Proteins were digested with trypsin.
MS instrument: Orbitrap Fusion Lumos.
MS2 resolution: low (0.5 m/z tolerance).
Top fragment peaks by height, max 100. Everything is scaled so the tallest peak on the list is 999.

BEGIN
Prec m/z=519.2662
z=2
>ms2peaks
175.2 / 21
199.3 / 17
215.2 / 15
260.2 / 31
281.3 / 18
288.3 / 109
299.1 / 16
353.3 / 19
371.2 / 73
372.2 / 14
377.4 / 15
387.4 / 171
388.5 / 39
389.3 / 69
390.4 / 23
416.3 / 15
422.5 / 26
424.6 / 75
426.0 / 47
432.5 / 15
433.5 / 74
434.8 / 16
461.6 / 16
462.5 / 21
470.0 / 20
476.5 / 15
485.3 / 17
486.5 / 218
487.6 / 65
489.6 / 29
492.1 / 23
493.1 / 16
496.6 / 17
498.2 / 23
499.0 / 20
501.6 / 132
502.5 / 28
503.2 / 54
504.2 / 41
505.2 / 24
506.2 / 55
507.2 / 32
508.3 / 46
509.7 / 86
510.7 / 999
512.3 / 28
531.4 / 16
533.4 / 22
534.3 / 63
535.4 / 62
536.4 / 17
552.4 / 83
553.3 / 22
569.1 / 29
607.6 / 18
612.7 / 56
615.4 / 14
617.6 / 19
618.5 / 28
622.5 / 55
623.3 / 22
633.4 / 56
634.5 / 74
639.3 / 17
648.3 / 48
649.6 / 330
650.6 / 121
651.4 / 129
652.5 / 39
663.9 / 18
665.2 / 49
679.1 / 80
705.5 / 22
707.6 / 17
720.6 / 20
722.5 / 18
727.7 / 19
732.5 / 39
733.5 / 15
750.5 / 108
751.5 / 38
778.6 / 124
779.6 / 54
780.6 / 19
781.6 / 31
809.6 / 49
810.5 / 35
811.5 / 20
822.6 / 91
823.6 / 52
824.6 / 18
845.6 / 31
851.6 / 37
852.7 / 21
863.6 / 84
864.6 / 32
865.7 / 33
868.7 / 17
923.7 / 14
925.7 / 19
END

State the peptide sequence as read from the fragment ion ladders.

Precursor m/z = 519.2662, charge = 2+, neutral mass = 1036.518 Da.

Start at 19.018 (water plus a proton) and follow the y series from the C-terminus:
y1 175.2: +156.2 = R
y2 288.3: +113.1 = L/I
y3 387.4: +99.1 = V
y4 486.5: +99.1 = V
y5 649.6: +163.1 = Y
y6 778.6: +129.0 = E
y7 865.7: +87.1 = S
Mass difference, last y ion to MH+: 171.8 = a gap that may be A + T, or D + G (this step gives no order)

b ions read from the N-terminal end; the starting point is a proton (1.007):
b ion 260.2: +259.2 = a gap that may be C + R, or K/Q + M (this step gives no order)
b ion 389.3: +129.1 = E
b ion 552.4: +163.1 = Y
b ion 651.4: +99.0 = V
b ion 750.5: +99.1 = V
b ion 863.6: +113.1 = L/I
End of the b ladder to MH+ - H2O: 155.9 = R

From these steps alone: <gap 171.8>SEYVVLR. Read L as L or I.

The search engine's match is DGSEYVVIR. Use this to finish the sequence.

The gap of 171.8 is DG, calculated 172.048.
Its calculated mass is 1036.519 Da, and the precursor gives 1036.518.

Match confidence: near certain, 99%
Assigned peaks:
y1: 175.2
b3: 260.2
y2: 288.3
b4-H2O: 371.2
b4-H2O isotope: 372.2
y3: 387.4
y3 isotope: 388.5
b4: 389.3
b4 isotope: 390.4
y4: 486.5
y4 isotope: 487.6
p-H2O++: 510.7
b5-H2O: 534.3
b5: 552.4
b5 isotope: 553.3
b6-H2O: 633.4
y5: 649.6
y5 isotope: 650.6
b6: 651.4
b6 isotope: 652.5
b7-H2O: 732.5
b7-H2O isotope: 733.5
b7: 750.5
b7 isotope: 751.5
y6: 778.6
y6 isotope: 779.6
b8-H2O: 845.6
b8: 863.6
b8 isotope: 864.6
y7: 865.7